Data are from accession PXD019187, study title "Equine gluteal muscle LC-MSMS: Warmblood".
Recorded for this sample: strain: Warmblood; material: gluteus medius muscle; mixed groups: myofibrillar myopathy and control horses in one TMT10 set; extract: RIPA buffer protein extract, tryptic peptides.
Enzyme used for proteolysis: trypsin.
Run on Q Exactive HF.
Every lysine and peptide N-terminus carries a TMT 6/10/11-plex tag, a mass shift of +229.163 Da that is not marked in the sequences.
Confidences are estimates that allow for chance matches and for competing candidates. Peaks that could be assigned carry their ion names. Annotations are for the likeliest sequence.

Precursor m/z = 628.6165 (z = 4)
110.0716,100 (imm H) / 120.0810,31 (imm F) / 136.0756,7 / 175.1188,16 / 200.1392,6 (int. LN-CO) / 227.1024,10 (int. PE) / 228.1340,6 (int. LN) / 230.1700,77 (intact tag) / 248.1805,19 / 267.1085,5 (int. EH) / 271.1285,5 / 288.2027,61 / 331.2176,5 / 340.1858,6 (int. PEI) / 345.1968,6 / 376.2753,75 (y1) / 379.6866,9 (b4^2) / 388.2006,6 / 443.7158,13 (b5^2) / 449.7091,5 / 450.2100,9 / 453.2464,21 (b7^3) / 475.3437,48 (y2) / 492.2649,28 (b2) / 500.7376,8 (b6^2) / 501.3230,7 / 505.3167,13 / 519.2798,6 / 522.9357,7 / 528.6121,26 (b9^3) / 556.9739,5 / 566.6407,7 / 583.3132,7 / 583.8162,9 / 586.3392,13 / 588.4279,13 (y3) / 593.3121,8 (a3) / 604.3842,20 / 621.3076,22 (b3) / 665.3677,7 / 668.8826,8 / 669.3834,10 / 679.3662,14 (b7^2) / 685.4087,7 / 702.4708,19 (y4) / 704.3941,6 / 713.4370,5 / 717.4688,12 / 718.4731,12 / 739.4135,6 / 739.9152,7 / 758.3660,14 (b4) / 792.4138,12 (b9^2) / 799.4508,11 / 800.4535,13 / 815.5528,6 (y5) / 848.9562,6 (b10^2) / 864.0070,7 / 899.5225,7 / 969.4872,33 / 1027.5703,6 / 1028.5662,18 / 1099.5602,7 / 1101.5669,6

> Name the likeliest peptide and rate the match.
#1 FDEHQNKPEILNLVK | 99%

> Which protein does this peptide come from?
Collagen alpha-3(VI) chain (COL6A3, A0A5F5PTP6), residues 996 to 1010.

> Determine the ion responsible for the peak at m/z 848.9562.
m/z: 848.9562 | Ion: b10^2 | Description: the first 10 residues (FDEHQNKPEI), charge 2+